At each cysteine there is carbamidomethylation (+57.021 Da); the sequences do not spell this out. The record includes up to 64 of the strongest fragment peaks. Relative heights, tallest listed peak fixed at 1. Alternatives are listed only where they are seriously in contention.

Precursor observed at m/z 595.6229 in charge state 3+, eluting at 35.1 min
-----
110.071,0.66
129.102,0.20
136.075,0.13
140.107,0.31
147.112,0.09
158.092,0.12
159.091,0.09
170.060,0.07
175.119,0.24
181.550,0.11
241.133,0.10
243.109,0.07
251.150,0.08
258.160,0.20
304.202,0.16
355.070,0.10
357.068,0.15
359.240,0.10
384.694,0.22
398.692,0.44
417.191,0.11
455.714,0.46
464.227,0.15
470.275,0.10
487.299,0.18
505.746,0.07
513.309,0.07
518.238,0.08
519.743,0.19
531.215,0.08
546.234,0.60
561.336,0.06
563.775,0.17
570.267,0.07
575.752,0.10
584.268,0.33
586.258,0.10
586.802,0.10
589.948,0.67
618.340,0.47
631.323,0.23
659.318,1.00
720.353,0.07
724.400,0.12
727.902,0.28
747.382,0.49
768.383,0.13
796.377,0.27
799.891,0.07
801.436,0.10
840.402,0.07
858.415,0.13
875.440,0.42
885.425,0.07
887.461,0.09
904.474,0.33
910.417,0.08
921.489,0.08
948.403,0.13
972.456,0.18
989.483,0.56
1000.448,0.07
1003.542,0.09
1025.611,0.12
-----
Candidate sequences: {"RMEELHNQEMQK(prop)R": 0.90}
Modifications: propionylation on K12
Calculated mass: 1783.8458 Da
Error: +0.6 ppm
Share of listed intensity explained: 67%
Taxon: Homo sapiens
Fragment matches:
| m/z | ion |
|---|---|
| 659.32 | b5 |
| 589.95 | precursor-17^3+ |
| 110.07 | imm. H |
| 546.23 | b4 |
| 989.48 | y7 |
| 747.38 | y5 |
| 618.34 | y4 |
| 455.71 | b7^2+ |
| 398.69 | b6^2+ |
| 875.44 | y6 |
| 584.27 | b9^2+ |
| 796.38 | b6 |
| 175.12 | y1 |
| 631.32 | a5 |
| 519.74 | b8^2+ |
| 972.46 | y7-17 |
| 487.30 | y3 |
| 563.78 | y8^2+ |
| 768.38 | a6 |
| 858.42 | y6-17 |
| 158.09 | y1-17 |
| 417.19 | b3 |
| 470.28 | y3-17 |
| 359.24 | y2 |
| 575.75 | b9-17^2+ |
| 910.42 | b7 |
| 251.15 | internal LH |
| 518.24 | a4 |
| 243.11 | internal NQ |

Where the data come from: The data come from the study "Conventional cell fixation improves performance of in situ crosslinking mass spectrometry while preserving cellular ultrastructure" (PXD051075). The study's record names Escherichia coli and Homo sapiens. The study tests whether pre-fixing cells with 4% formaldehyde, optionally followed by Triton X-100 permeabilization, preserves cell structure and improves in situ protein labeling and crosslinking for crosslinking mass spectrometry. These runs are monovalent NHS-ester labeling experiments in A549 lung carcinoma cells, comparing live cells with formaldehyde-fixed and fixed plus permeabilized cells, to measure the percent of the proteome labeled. The sample: strain: A549; material: cells; treatment: no fixation; dose: 1 mM labeling reagent; time: 30 min labeling; medium: Ham's F-12K with 10% FBS. Protease for the digest: trypsin. Spectra from Orbitrap Eclipse, fragmentation method HCD.